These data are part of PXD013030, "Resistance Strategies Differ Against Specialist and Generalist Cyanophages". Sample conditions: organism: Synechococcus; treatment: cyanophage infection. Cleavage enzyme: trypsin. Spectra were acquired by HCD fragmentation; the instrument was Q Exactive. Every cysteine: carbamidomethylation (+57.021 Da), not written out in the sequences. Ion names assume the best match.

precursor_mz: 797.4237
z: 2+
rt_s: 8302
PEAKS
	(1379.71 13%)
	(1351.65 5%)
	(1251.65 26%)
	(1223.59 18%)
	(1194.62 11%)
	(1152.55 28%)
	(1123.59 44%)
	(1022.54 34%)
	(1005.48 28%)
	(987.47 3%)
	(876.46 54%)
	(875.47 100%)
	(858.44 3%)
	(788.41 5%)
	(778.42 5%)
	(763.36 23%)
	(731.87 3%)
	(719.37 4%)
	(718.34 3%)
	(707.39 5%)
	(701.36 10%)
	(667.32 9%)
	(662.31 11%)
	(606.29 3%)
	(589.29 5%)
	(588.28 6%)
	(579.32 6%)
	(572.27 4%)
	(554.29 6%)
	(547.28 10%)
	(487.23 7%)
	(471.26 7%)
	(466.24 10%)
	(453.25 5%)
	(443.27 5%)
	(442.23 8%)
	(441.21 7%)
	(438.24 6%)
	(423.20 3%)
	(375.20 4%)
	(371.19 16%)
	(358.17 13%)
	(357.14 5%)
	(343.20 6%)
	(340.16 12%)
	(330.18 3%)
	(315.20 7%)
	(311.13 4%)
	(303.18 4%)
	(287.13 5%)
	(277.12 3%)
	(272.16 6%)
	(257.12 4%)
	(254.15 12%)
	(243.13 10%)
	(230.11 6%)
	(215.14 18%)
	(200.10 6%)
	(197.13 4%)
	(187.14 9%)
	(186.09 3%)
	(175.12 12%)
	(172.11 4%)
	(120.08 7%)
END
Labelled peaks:
120.08 imm F
172.11 internal AQ-CO
175.12 y1
186.09 internal GAG
187.14 a2
197.13 b2-H2O
200.10 internal AQ
215.14 b2
230.11 internal TGA
254.15 b3-H2O
257.12 internal GAGA
272.16 b3
287.13 internal TGAG
303.18 y2
315.20 a4
343.20 b4
438.24 y7²⁺
453.25 b6-H2O
466.24 y3
471.26 b6
554.29 b7-H2O
579.32 y4
701.36 b8-H2O
707.39 y5
719.37 b8
731.87 y14-H2O²⁺
778.42 y6
858.44 y7-NH3
875.47 y7
1022.54 y8
1123.59 y9
1194.62 y10
1251.65 y11
1379.71 y13
What it could be: {"ITGAGATFPAQIYQR": 0.99}
Modified residues: none; Theoretical neutral mass: 1592.8311 Da; Explained intensity: 56%; Order not fixed by the main ion series: I1-T2
Probable second peptide in the scan: LEQAFELTDATAER, 2+, precursor 797.39. Ions: b2 243.13, b3 371.19, y3 375.20, b4 442.23, y5 547.28, y6 662.31, b6 718.34, y7 763.36, y9 1005.48, y10 1152.55, y11 1223.59, y12 1351.65